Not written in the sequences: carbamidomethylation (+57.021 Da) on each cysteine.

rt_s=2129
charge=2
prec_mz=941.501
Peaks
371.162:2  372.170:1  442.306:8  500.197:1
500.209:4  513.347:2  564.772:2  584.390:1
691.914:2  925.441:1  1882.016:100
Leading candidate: (+42.01)-AQEEVQKSADVAAAPVVK
Assignment confidence: 90%
Competing matches: n/a
Mods: acetylation on the N-terminus
Chemical formula: C81H136N22O29
Backbone bonds with an ion: 6 of 17
Measured neutral mass: 1880.987 Da
Peak assignments:
mz,ion
1882.016,precursor
442.306,y4
691.914,y14^2+
513.347,y5
371.162,b3
564.772,b10^2+
584.390,y6
925.441,b8-NH3
500.197,b4

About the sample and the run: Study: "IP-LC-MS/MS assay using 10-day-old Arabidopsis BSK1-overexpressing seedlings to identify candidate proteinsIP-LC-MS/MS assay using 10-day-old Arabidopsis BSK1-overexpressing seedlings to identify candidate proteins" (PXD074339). The sample was obtained from Arabidopsis thaliana. Conditions of this sample: material: seedlings; time: 10 days; extract: anti-GFP immunoprecipitation. Digestion was done with trypsin. Instrument: timsTOF Pro; fragmentation: CID.